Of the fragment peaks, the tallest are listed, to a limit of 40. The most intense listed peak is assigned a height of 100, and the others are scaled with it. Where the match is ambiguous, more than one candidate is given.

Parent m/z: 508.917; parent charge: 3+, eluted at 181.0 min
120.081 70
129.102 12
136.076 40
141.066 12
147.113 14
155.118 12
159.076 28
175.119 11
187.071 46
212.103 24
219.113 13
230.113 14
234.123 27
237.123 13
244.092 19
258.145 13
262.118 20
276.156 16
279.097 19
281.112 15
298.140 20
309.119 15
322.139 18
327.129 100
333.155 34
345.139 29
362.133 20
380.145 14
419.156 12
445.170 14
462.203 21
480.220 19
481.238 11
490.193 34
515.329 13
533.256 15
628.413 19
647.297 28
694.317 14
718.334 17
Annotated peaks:
y1	147.113
y2	276.156
y5	533.256
y6	647.297
y7	718.334
b2	262.118
b3	333.155
b4	480.220
b6	694.317
y1-H2O	129.102
y2-H2O	258.145
a2	234.123
imm(F)	120.081
Potential peptides:
  [Carbamidomethyl]-GFAFVDLANAADEK (likely, 70%)
Neutral mass: 1523.729 Da

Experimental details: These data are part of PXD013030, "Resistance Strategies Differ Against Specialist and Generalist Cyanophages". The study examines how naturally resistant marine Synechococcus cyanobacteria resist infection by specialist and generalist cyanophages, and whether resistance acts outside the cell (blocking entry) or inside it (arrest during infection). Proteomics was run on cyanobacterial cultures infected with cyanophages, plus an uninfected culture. Conditions of this sample: organism: Synechococcus; treatment: cyanophage infection. Digestion enzyme: trypsin. MS/MS on Q Exactive, fragmentation by HCD.